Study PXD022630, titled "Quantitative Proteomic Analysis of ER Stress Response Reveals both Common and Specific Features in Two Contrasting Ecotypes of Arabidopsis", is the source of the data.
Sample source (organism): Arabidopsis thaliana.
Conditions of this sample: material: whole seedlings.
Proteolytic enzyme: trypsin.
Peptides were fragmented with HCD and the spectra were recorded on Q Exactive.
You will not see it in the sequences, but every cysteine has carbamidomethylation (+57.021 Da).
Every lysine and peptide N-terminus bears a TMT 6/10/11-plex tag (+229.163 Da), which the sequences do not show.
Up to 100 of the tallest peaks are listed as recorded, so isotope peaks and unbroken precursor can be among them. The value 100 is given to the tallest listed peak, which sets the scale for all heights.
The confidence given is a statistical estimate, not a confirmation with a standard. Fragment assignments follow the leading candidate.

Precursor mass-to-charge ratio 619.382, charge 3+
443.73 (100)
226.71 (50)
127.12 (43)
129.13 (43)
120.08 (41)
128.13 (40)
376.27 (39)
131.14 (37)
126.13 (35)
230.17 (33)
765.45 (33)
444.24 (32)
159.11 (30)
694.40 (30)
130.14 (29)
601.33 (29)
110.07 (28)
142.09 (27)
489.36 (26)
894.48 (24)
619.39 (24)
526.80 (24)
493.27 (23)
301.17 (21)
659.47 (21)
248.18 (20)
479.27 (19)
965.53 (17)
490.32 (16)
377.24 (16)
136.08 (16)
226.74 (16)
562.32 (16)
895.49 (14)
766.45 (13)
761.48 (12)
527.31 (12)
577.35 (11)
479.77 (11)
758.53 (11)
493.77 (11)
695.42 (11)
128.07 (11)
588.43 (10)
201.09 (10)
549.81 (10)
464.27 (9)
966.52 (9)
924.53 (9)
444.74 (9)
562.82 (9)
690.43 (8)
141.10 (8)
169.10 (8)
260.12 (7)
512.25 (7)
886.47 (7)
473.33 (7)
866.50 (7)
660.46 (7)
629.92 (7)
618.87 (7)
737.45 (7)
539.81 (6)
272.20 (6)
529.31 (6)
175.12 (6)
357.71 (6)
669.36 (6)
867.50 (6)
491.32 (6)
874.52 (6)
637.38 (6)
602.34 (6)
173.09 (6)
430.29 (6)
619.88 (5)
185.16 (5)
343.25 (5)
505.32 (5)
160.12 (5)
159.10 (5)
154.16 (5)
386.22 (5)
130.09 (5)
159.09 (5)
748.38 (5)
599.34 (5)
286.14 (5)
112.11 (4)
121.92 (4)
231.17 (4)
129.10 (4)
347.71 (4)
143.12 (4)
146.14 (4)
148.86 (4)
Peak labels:
mz,ion
376.27,y1 +K
489.36,y2 +I
588.43,y3 +V
659.47,y4 +A
758.53,y5 +V
464.27,b2 +YA
601.33,b3 +H
301.17,b3(2+)
357.71,b4(2+) +I
386.22,b5(2+) +G
886.47,b6 +D
443.73,b6(2+)
493.27,b7(2+) +V
549.81,b8(2+) +I
599.34,b9(2+) +V
619.39,prec(3+)
286.14,int(IGD)
110.07,Imm-H
136.08,Imm-Y
230.17,intact tag
126.13,reporter
127.12,reporter
128.13,reporter
129.13,reporter
130.14,reporter
131.14,reporter
231.17,intact tag iso1
444.24,b6(2+) iso1
444.74,b6(2+) iso2
493.77,b7(2+) iso1
Candidate sequences:
- YAHIGDVIVAVIK - 0.99
Modifications: only the fixed ones | Monoisotopic mass: 1855.1337 Da | Explained intensity: 49% | Bond coverage: 11 of 12 | Protein match: Large ribosomal subunit protein uL14c (rpl14, P56792) | Location: 32-44 | Neutral mass: 1855.124 Da | Residues the ladder does not order: Y1-A2